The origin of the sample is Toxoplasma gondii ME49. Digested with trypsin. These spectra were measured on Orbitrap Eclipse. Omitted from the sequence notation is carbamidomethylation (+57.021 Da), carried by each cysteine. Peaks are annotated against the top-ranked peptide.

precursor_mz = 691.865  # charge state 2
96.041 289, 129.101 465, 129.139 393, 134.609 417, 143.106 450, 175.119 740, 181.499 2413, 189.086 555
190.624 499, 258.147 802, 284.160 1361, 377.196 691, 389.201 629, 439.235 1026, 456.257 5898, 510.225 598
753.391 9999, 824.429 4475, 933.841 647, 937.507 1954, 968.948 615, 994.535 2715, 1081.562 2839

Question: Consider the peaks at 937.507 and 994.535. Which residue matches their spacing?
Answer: Peak-to-peak difference 57.028; matches glycine (G), residue mass 57.021.

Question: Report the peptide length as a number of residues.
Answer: Its length is 14 residues.

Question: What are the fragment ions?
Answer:
753.391,y7
456.257,y4
824.429,y8
1081.562,y11
994.535,y10
937.507,y9
284.160,b3-H2O
439.235,y4-NH3
258.147,int(LSG)
175.119,y1
377.196,y7^2
389.201,b4
189.086,b2

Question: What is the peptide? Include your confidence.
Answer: STLSGLAPAEPPSR
Certainty: 99%

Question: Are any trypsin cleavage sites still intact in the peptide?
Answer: The peptide contains none.

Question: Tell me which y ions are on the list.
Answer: y1, y4, y7, y8, y9, y10 and y11.